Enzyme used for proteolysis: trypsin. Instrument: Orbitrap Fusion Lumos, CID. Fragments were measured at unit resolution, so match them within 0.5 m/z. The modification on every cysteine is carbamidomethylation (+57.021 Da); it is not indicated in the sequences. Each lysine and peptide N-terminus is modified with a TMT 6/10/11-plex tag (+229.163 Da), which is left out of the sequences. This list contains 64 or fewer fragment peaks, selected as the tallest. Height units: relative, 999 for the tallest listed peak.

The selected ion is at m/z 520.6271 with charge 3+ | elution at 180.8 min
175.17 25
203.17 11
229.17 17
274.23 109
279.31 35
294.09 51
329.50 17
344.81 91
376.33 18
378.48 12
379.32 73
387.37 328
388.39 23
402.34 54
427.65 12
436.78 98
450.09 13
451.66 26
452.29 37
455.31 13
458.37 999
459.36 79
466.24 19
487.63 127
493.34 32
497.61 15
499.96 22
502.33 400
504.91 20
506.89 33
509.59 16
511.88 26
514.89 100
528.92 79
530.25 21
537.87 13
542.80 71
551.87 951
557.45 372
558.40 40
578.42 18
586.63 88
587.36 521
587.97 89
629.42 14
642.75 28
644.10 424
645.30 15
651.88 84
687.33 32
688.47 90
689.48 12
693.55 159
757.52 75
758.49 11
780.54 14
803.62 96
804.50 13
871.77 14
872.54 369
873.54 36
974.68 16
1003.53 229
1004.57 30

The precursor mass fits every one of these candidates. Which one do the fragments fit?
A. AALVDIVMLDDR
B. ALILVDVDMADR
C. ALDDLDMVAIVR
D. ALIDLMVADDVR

Answer C: ALDDLDMVAIVR. b and y ions that find a matching peak: 3 for A, 1 for B, 16 for C and 4 for D.

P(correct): 0.99
Annotated peaks:
| m/z | ion |
|---|---|
| 175.17 | y1 |
| 274.23 | y2 |
| 279.31 | y5++ |
| 344.81 | y6++ |
| 387.37 | y3 |
| 388.39 | y3 isotope |
| 402.34 | y7++ |
| 436.78 | b6++ |
| 458.37 | y4 |
| 459.36 | y4 isotope |
| 493.34 | b7-H2O++ |
| 502.33 | b7++ |
| 514.89 | parent-H2O+++ |
| 542.80 | b8-H2O++ |
| 551.87 | b8++ |
| 557.45 | y5 |
| 558.40 | y5 isotope |
| 587.36 | b9++ |
| 644.10 | b10++ |
| 688.47 | y6 |
| 689.48 | y6 isotope |
| 693.55 | b11++ |
| 757.52 | b5 |
| 758.49 | b5 isotope |
| 803.62 | y7 |
| 804.50 | y7 isotope |
| 872.54 | b6 |
| 873.54 | b6 isotope |
| 1003.53 | b7 |
| 1004.57 | b7 isotope |